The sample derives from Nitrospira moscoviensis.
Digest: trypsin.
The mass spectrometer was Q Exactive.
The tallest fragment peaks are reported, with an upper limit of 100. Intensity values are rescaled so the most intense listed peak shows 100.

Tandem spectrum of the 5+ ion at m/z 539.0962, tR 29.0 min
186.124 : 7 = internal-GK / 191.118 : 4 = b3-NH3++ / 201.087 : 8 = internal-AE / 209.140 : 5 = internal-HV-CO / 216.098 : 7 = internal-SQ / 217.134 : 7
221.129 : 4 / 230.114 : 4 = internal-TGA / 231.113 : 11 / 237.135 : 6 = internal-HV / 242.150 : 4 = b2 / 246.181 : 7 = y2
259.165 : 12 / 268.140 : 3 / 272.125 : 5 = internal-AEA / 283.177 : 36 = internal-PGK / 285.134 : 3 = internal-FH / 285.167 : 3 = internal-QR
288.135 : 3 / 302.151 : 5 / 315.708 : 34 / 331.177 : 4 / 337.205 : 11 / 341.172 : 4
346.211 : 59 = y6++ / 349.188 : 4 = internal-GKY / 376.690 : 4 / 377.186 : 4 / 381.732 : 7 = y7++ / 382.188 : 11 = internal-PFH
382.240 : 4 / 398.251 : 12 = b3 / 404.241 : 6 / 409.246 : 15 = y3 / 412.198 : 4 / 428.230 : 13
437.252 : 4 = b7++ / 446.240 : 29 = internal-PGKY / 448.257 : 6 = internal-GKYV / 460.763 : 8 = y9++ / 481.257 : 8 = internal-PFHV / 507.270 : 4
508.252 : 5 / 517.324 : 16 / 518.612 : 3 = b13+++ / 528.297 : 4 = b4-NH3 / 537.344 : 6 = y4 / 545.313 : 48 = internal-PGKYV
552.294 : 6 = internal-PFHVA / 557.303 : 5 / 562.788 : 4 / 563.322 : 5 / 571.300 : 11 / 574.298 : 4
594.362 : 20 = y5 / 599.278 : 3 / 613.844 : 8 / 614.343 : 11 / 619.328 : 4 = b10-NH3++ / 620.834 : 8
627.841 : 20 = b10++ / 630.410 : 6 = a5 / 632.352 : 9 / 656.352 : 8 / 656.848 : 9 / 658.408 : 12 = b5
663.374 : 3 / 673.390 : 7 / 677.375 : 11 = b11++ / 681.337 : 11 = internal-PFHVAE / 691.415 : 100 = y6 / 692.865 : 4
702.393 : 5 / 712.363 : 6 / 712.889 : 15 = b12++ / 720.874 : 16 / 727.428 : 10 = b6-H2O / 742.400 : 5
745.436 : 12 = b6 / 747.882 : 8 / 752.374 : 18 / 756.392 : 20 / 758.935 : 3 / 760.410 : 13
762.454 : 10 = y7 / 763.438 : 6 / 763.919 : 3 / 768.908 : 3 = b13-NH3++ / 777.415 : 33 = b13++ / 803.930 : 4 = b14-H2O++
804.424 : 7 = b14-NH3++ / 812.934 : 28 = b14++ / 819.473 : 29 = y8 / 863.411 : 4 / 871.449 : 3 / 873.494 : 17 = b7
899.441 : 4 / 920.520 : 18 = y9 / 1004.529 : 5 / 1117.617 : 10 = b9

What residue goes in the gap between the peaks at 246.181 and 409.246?
gap=163.065; residue=tyrosine (Y); residue mass=163.063

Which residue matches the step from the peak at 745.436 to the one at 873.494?
The distance between the peaks is 128.058, which fits the residue mass of glutamine (Q), 128.059.

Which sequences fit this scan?
IQRFLSQPFHVAEAFTGAPGKYVK
Certainty: 0.99

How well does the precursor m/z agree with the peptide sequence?
The computed m/z is 539.0939; the error is therefore +4.2 ppm.

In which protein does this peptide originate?
ATP synthase subunit beta (atpD, A0A0K2G7Z8), residues 413 to 436.

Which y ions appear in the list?
y2, y3, y4, y5, y6, y7, y8 and y9.